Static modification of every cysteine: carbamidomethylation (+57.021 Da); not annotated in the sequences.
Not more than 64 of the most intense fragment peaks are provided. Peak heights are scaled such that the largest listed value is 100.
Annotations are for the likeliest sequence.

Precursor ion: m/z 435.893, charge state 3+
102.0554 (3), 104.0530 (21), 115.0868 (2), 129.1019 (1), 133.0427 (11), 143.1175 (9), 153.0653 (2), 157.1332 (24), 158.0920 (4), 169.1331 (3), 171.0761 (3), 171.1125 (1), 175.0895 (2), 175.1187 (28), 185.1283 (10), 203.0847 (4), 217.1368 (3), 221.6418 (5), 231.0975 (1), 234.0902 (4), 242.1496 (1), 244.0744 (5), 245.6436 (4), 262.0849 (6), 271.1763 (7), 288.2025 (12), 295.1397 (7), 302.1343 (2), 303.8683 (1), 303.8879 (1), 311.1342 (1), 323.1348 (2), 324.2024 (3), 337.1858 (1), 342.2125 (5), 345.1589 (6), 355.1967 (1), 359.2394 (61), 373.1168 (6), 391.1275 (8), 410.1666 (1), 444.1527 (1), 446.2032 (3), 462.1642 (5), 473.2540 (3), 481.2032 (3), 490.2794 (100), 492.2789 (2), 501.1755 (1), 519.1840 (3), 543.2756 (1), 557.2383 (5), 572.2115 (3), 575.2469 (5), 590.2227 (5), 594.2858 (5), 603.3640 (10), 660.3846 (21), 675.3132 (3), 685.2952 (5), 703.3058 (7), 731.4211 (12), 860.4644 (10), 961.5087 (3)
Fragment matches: 490.2794 (y4), 359.2394 (y3), 175.1187 (y1), 157.1332 (a2), 660.3846 (y6), 104.0530 (immonium M), 288.2025 (y2), 731.4211 (y7), 133.0427 (immonium C(cam)), 603.3640 (y5), 185.1283 (b2), 860.4644 (y8), 143.1175 (internal-GL-CO), 391.1275 (internal-CTE), 271.1763 (y2-NH3), 703.3058 (b7), 262.0849 (internal-CT), 373.1168 (internal-CTE-H2O), 345.1589 (b3), 462.1642 (internal-CTEA), 575.2469 (b5), 557.2383 (b5-H2O), 685.2952 (b7-H2O), 342.2125 (y3-NH3), 244.0744 (internal-CT-H2O), 203.0847 (internal-MA), 234.0902 (internal-CT-CO), 245.6436 (y4(2+)), 158.0920 (y1-NH3), 473.2540 (y4-NH3), 961.5087 (y9), 446.2032 (b4), 675.3132 (a7), 102.0554 (immonium E), 302.1343 (internal-TEA), 175.0895 (internal-MA-CO), 231.0975 (internal-TE), 171.1125 (internal-GL), 242.1496 (internal-AGL)
Potential peptides: {"AICTEAGLMALR": "secure"}
Modified residues: only the fixed ones; Formula: C54H96N16O17S2; Theoretical neutral mass: 1304.6581 Da; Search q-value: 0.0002; From protein: 26S proteasome regulatory subunit 4 (PSMC1, P62191); Organism: Homo sapiens

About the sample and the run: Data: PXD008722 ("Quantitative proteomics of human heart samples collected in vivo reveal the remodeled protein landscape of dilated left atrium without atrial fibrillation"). The sample originates from Homo sapiens. enzyme=trypsin. Spectra were recorded on Q Exactive using HCD fragmentation.